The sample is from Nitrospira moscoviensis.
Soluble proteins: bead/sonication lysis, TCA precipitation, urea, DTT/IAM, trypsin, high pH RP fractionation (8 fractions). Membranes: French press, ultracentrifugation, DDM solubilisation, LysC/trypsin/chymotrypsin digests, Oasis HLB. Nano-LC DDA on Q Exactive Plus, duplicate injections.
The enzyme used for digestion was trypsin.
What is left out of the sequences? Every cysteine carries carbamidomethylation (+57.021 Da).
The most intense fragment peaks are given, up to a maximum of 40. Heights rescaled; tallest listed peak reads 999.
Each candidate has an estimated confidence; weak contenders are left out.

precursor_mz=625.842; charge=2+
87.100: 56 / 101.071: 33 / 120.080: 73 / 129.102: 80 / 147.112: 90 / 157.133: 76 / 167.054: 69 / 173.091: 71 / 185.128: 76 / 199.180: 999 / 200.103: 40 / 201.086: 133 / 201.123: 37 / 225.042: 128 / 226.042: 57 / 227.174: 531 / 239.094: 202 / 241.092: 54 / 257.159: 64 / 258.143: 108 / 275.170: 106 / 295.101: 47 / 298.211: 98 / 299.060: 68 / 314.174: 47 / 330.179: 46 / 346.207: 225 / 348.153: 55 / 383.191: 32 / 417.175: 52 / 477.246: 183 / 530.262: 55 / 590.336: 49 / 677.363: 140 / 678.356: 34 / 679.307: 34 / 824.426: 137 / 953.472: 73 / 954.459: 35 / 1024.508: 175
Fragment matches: immonium Q (101.07) | immonium F (120.08) | y1-H2O (129.10) | y1 (147.11) | internal LA-CO (157.13) | internal AE-CO (173.09) | internal LA (185.13) | a2 (199.18) | internal AQ (200.10) | internal AE (201.09) | internal SL (201.12) | b2 (227.17) | y2-H2O (257.16) | y2-NH3 (258.14) | y2 (275.17) | b3 (298.21) | y6-H2O++ (330.18) | y3 (346.21) | internal AEF (348.15) | y4 (477.25) | y5 (590.34) | y6 (677.36) | y7 (824.43) | y8 (953.47) | y9 (1024.51)
Possible sequences:
  ILAEFSLMAQK - high, 99%
Modified residues: none; Chemical formula: C57H95N13O16S; Explained intensity: 79%; Backbone bonds with an ion: 9 of 10; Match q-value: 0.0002; Organism: Nitrospira moscoviensis; Precursor neutral mass: 1249.669 Da; Residues the ladder does not order: none